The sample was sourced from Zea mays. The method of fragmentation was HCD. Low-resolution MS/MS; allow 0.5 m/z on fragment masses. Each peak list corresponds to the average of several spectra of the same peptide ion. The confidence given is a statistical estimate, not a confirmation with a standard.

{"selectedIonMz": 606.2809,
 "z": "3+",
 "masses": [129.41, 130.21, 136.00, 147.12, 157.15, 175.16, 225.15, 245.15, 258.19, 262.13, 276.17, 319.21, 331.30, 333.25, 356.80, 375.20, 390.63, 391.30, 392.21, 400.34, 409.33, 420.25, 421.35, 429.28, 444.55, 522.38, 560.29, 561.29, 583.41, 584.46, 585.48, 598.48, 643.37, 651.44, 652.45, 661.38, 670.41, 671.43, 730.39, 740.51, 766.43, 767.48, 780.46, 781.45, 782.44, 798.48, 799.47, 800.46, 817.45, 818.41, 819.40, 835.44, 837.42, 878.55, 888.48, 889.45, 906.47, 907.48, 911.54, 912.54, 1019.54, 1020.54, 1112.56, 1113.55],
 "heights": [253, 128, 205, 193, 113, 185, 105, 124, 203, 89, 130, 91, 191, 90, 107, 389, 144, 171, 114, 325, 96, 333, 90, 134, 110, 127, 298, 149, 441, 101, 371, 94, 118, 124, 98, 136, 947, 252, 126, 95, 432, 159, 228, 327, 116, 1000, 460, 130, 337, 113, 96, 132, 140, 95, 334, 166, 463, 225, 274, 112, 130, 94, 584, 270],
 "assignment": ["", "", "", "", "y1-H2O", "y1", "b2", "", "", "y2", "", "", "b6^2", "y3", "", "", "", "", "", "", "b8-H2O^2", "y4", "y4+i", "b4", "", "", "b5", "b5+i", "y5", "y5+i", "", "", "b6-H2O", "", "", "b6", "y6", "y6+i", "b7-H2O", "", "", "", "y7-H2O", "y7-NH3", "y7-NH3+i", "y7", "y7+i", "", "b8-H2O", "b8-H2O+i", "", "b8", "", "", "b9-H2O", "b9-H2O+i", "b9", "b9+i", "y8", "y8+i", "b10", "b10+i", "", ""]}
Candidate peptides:
  HSFGMTSSAIQSYSASR (confidence 0.99)
Modified residues: none; Calculated mass: 1815.8210 Da; Explained intensity: 61%; Backbone bonds with an ion: 13 of 16